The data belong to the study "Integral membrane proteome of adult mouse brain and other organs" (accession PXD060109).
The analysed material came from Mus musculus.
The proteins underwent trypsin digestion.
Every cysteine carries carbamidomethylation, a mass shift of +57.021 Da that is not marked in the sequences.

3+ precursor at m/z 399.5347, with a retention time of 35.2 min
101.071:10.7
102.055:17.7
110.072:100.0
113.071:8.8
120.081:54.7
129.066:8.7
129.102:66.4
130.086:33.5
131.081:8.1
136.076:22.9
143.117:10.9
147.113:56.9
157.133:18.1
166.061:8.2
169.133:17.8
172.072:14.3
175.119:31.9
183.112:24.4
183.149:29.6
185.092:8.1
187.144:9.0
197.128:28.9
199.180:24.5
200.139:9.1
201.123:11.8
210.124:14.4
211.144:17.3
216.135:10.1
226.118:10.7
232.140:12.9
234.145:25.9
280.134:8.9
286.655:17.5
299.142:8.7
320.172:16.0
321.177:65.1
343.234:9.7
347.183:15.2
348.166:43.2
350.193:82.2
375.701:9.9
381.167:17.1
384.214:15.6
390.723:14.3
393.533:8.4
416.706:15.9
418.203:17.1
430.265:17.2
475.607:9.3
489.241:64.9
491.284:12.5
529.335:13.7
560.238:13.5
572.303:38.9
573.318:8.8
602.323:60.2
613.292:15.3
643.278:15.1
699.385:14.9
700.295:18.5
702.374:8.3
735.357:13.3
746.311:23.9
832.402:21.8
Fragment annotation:
* 110.07 = imm H
* 129.10 = y1-H2O
* 321.18 = y3
* 147.11 = y1
* 348.17 = b3-NH3
* 130.09 = y1-NH3
* 234.15 = y2
* 746.31 = b7-NH3
* 832.40 = y8
* 416.71 = y8++
* 347.18 = b3-H2O
* 210.12 = b2-H2O
* 735.36 = y7
* 491.28 = y5
* 101.07 = a1
* 216.14 = y2-H2O
* 200.14 = a2
* 280.13 = b5-H2O++
* 393.53 = p-H2O+++
Best hit: QVHPDT[+27.9949]GISSK
Confidence: 90%
Also possible: none found
Modifications: formylation on T6
Elemental formula: C50H81N15O19
Calculated mass: 1195.5833 Da
Mass error: -0.9 ppm
Bonds covered: 6 of 10
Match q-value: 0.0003
Measured neutral mass: 1195.582 Da
Residues whose order the peaks leave open: Q1-H3, D5-T6, G7-I8